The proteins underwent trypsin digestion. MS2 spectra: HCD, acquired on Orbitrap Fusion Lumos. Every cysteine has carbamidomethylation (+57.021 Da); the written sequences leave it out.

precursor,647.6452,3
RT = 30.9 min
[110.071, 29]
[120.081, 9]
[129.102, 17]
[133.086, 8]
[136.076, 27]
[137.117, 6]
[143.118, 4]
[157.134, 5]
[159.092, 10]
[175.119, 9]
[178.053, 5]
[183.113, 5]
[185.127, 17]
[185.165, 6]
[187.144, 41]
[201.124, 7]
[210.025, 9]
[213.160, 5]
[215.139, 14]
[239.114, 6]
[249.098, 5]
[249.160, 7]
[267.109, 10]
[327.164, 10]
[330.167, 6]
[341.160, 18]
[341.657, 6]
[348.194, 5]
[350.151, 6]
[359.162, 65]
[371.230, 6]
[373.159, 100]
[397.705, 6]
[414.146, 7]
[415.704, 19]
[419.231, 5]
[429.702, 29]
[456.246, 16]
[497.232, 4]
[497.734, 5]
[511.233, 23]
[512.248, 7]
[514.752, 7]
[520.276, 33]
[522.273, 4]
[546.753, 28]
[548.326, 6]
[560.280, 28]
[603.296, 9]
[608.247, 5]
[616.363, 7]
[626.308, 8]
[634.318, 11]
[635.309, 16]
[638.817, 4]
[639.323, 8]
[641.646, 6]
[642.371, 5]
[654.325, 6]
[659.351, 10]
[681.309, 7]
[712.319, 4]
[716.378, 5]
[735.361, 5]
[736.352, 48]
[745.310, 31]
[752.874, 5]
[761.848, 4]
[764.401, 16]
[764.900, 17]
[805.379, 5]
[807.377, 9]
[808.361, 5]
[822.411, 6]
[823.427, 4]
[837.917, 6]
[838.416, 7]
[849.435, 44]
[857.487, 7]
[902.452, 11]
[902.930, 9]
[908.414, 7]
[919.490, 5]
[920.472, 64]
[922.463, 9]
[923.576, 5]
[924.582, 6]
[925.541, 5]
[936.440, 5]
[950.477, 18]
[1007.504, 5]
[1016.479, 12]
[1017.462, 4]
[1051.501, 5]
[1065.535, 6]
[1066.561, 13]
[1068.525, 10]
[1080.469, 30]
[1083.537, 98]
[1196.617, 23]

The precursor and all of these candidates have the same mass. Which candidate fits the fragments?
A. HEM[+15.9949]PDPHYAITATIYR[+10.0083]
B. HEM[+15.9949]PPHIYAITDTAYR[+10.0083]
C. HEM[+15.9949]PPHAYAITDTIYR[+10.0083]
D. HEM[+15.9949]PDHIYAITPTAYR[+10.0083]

HEM[+15.9949]PPHIYAITDTAYR[+10.0083], choice B. Series b and y, matched ions: 7 for A, 23 for B, 11 for C and 10 for D.

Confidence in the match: high
Identified fragments: immonium H = 110.071 | immonium Y = 136.076 | y1 = 185.127 | internal-IT-CO = 187.144 | internal-IT = 215.139 | a2 = 239.114 | b2-H2O = 249.098 | b2 = 267.109 | internal-ITD = 330.167 | y2 = 348.194 | b6^2+ = 373.159 | b3 = 414.146 | y3 = 419.231 | b7^2+ = 429.702 | b8^2+ = 511.233 | y4 = 520.276 | b9^2+ = 546.753 | b10^2+ = 603.296 | b5 = 608.247 | y5 = 635.309 | precursor-H2O^3+ = 641.646 | b6-CH4SO = 681.309 | y6 = 736.352 | b6 = 745.310 | b13^2+ = 761.848 | y13^2+ = 764.401 | y13^2+ isotope = 764.900 | y14^2+ = 837.917 | y14^2+ isotope = 838.416 | y7 = 849.435 | y15^2+ = 902.452 | y8 = 920.472 | y9-H2O = 1065.535 | y9 = 1083.537 | y10 = 1196.617